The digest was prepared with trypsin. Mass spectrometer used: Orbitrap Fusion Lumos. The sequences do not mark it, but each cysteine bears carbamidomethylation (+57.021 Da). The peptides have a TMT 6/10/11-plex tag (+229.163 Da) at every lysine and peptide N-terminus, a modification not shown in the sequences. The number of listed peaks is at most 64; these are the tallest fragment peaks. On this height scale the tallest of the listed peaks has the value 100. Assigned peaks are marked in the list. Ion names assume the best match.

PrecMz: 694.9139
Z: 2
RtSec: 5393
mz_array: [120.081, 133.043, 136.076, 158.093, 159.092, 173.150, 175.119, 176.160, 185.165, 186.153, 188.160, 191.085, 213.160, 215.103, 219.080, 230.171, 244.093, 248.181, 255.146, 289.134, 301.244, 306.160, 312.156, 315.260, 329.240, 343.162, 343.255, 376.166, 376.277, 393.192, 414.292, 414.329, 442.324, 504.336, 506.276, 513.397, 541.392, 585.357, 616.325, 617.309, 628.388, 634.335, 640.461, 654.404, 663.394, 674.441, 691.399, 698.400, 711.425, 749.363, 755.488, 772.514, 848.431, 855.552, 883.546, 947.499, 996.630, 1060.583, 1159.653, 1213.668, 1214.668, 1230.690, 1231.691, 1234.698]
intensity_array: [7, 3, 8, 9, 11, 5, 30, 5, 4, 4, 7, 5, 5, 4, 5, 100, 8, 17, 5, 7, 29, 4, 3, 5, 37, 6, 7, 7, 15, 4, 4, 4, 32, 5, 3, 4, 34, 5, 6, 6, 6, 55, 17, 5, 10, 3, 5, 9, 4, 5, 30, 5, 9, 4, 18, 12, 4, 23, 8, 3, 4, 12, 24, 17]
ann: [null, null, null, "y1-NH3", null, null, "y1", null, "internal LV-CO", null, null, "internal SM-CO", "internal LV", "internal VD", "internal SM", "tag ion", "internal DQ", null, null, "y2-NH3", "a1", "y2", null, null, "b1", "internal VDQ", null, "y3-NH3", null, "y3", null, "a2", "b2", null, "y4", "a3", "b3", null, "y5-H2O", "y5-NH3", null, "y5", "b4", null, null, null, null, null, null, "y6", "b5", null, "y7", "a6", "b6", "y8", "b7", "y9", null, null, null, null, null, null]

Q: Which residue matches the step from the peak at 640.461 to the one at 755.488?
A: The separation is 115.027, consistent with aspartate (D) at residue mass 115.027.

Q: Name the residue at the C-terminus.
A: Arginine (R).

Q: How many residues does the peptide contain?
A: Residues: 10.

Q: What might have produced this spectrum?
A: VLVVDQLSMR
Probability correct: 99%

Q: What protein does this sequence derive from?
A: Syntaxin-binding protein 1 (Stxbp1, O08599), residues 30 to 39.

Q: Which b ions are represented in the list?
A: b1, b2, b3, b4, b5, b6 and b7.